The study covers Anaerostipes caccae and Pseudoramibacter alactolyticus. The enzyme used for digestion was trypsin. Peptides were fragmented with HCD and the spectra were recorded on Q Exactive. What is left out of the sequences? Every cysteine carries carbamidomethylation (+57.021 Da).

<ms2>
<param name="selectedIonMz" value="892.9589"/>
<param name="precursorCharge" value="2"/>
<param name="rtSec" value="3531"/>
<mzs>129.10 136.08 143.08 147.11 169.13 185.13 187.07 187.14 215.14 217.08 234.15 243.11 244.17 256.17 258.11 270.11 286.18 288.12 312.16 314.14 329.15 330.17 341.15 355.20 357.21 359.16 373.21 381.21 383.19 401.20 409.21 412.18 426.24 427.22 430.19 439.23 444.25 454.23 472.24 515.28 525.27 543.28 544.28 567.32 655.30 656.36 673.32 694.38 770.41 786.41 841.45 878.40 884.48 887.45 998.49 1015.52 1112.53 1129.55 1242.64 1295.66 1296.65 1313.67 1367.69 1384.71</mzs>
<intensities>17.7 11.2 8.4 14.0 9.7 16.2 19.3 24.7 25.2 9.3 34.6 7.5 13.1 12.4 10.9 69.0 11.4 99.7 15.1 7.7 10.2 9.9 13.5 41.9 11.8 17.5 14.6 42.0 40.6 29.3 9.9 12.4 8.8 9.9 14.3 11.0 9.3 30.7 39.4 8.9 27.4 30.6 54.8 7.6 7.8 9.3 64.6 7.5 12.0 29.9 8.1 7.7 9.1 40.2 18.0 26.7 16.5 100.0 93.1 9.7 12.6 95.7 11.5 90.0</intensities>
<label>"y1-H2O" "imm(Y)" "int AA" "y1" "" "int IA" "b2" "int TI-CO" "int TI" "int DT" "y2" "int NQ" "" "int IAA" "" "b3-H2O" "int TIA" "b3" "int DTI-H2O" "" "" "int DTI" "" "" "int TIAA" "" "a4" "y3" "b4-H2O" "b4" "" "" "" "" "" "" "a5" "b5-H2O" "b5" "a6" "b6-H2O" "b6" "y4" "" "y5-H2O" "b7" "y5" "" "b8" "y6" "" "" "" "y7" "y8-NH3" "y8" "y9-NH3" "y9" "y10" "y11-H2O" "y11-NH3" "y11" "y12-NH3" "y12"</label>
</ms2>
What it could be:
* ADTIAALNQTIEYFSK (99%)
Modifications: none; Formula: C80H125N19O27; Monoisotopic mass: 1783.8992 Da; Error: +2.2 ppm; Intensity explained: 86%; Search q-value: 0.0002; Protein match: Ser/Thr phosphatase family protein (ANACAC_01421, B0MCX9); Protein's organism: Anaerostipes caccae